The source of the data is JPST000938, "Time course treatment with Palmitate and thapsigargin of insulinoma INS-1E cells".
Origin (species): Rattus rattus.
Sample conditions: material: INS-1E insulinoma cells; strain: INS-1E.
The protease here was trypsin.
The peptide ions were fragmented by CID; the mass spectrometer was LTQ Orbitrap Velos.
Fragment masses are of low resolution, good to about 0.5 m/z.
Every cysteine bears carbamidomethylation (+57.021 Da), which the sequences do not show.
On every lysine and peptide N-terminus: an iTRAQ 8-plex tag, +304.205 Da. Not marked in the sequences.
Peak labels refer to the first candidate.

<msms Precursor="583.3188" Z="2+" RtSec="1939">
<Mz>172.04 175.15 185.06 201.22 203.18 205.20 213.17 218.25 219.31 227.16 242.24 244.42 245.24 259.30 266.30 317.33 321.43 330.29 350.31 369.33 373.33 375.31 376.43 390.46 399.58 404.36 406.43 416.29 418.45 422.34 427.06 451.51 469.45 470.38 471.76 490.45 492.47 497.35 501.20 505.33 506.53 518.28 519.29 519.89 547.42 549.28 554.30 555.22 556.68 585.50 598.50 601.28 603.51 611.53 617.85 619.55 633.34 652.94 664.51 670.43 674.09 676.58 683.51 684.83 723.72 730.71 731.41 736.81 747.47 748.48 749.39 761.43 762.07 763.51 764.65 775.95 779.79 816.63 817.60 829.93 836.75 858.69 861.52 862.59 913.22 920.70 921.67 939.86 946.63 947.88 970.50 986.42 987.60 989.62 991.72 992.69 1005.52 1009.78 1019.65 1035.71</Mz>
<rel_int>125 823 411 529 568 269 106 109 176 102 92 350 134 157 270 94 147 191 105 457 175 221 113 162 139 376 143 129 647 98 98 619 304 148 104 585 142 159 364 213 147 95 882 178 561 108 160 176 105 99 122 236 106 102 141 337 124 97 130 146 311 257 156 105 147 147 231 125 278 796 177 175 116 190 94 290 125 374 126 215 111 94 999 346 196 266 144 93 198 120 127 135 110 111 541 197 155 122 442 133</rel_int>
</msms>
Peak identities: y1 +R at 175.15; y4 +SID at 490.45; y5 +E at 619.55; y6 +E at 748.48; b1 +I at 418.45; b2 +E at 547.42; b3 +E at 676.58; b4 +S at 763.51; b6 +ID at 991.72; b5-H2O at 858.69; a1 at 390.46; a2 at 519.29; y6 13C at 749.39; b4 13C at 764.65; b6 13C at 992.69
First choice: IEESIDR
Estimated confidence: highly likely, 85%
Could also be: LEESLDR (less likely, 5%)
Leucine and isoleucine cannot be told apart here.
Theoretical neutral mass: 1164.6293 Da
Explained intensity: 27%
Observed mass: 1164.623 Da